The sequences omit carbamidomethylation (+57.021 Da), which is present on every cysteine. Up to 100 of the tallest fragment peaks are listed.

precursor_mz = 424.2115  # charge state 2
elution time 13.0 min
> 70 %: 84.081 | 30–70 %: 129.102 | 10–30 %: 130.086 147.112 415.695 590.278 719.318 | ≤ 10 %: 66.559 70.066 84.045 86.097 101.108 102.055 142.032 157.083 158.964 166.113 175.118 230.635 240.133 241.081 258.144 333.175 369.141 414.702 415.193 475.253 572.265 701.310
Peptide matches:
1. KEDAAGEK - 99%
Chemical formula: C34H58N10O15; Error: +0.2 ppm
Interpreted peaks:
147.112  y1
333.175  y3
475.253  y5
590.278  y6
719.318  y7
258.144  b2
572.265  b6
701.310  b7
129.102  y1-H2O
130.086  y1-NH3
240.133  b2-H2O
101.108  a1
415.695  prec-NH3++
84.045  imm. E-H2O
84.081  imm. K-NH3
102.055  imm. E

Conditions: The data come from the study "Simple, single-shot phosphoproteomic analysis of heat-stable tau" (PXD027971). Organisms in this study: Macaca mulatta and Rattus norvegicus. Sample details: material: dorsolateral prefrontal cortex; time: 25.3 years of age; age group: aged; extract: heat-stable fraction, total lysate (unenriched). Proteins were subjected to digestion with trypsin. Instrument of acquisition: Q Exactive.